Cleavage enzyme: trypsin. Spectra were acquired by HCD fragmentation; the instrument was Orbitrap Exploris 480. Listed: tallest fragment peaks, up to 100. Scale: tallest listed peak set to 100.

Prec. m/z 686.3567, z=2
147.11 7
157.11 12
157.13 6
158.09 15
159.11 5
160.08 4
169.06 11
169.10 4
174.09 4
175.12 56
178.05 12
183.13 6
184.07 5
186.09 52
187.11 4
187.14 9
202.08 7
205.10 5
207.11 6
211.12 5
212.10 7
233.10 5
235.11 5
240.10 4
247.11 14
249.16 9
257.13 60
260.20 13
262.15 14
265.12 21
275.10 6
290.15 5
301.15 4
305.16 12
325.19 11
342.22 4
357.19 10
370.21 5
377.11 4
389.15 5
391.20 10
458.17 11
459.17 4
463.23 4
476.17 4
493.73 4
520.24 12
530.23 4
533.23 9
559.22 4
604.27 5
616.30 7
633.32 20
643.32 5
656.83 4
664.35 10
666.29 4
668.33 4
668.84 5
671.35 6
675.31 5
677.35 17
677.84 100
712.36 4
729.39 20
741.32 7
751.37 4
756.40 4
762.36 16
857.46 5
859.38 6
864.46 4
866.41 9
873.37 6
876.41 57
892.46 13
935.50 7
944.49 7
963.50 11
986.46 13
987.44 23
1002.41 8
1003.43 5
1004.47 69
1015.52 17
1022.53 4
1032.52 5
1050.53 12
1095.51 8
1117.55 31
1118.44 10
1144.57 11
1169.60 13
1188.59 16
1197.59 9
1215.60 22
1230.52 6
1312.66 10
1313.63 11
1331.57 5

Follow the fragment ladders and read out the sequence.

The precursor m/z of 686.3567 at charge 2+ translates to a neutral mass of 1370.699 Da.

Reading the y ions from the C-terminus, with water plus a proton (19.018) as the start:
y1 175.12: +156.10 = R
y(n) 643.32: +468.20 = unidentified residues
y(n) 756.40: +113.08 = L/I
y(n) 857.46: +101.06 = T
y(n) 944.49: +87.03 = S
y(n) 1015.52: +71.03 = A
y(n) 1144.57: +129.05 = E
y(n) 1215.60: +71.03 = A
Step from the last y ion to MH+: 156.11 = R

b-ion ladder, read starting at the N-terminus, from a single proton (1.007):
b(n) 357.19: +356.18 = unidentified residues
b(n) 729.39: +372.20 = unidentified residues
b(n) 892.46: +163.07 = Y
b(n) 963.50: +71.04 = A
b(n) 1050.53: +87.03 = S
b(n) 1197.59: +147.06 = F
Step from the final b ion to the whole peptide (MH+ - H2O): 156.11 = R

Answer: the peptide is RAEASTLYASFR, with calculated mass 1370.694 Da. The masses do not tell L from I, so that choice is not read from the ladders.

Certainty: confident, 99%
Assigned peaks:
ion	m/z
y1-H2O	157.11
y1-NH3	158.09
y1	175.12
b2-NH3	211.12
y2-NH3	305.16
b3	357.19
y4-NH3	463.23
y5	643.32
precursor-H2O++	677.35
precursor-NH3++	677.84
b7-NH3	712.36
b7	729.39
y6	756.40
y7	857.46
a8	864.46
b8	892.46
a9	935.50
y8	944.49
b9	963.50
y9	1015.52
a10	1022.53
b10-H2O	1032.52
b10	1050.53
y10	1144.57
a11	1169.60
b11	1197.59
y11	1215.60
Probable second peptide in the scan: ANALQNELEESR (2+, m/z 687.34): b2 186.09, b3 257.13, y2 262.15, b4 370.21, y3 391.20, y4 520.24, y5 633.32, y6 762.36, y7 876.41, y8 1004.47, y9 1117.55, y10 1188.59